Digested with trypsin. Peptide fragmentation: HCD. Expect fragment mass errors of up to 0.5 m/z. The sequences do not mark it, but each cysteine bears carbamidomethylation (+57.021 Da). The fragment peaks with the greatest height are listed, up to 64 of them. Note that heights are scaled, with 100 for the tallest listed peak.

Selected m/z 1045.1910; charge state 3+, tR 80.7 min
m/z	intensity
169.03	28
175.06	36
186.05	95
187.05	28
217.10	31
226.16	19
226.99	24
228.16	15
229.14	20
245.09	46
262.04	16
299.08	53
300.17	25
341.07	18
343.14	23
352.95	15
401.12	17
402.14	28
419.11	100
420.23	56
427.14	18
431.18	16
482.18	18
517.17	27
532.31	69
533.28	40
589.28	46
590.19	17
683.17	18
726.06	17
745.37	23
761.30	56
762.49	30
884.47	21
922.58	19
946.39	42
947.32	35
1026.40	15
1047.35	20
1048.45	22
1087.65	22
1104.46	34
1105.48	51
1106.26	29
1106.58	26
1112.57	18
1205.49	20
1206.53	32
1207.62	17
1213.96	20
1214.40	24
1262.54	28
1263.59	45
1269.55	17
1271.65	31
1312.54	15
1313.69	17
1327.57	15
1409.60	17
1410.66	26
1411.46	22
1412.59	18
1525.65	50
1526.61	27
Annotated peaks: 175.06: y1, 419.11: y3, 532.31: y4, 761.30: y7, 1048.45: y10, 1105.48: y11, 1206.53: y12, 1263.59: y13, 1410.66: y14, 1525.65: y15, 1269.55: y24(2+), 186.05: b2, 299.08: b3, 402.14: y3-NH3, 169.03: b2-NH3, 482.18: b5-NH3, 762.49: y7 isotope, 1207.62: y12 isotope, 1411.46: y14 isotope, 1526.61: y15 isotope
Best match: ANLLSPFGKNPELQVDFGTGTGEGGDIPFR (0.85)
Theoretical neutral mass: 3132.5516 Da; Matched intensity: 44%; Measured neutral mass: 3132.551 Da; Order taken from the database: A1-N2, L4-P6, F7-V15, T21-E23, G24-D26, P28-F29